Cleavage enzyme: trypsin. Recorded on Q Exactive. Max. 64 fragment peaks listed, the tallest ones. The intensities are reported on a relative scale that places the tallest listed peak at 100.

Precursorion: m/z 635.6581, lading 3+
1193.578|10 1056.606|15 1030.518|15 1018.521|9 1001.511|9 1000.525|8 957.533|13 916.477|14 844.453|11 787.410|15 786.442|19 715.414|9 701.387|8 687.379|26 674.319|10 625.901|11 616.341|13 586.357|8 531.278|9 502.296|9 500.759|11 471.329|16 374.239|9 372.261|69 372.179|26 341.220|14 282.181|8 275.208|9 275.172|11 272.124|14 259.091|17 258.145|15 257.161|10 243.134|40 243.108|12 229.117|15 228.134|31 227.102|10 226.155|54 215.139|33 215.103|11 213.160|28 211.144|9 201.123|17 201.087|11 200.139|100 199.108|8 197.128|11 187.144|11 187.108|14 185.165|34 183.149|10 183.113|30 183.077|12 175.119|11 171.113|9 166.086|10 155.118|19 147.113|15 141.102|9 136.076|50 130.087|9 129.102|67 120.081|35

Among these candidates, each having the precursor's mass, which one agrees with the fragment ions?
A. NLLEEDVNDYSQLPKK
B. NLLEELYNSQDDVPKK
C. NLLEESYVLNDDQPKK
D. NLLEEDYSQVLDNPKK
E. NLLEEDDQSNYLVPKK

Best fit: B

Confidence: very high
What each peak is: 147.11 is y1, 275.21 is y2, 372.26 is y3, 471.33 is y4, 586.36 is y5, 701.39 is y6, 916.48 is y8, 1030.52 is y9, 1193.58 is y10, 228.13 is b2, 341.22 is b3, 129.10 is y1-H2O, 130.09 is y1-NH3, 200.14 is a2, 372.18 is int LEE, 136.08 is Y immonium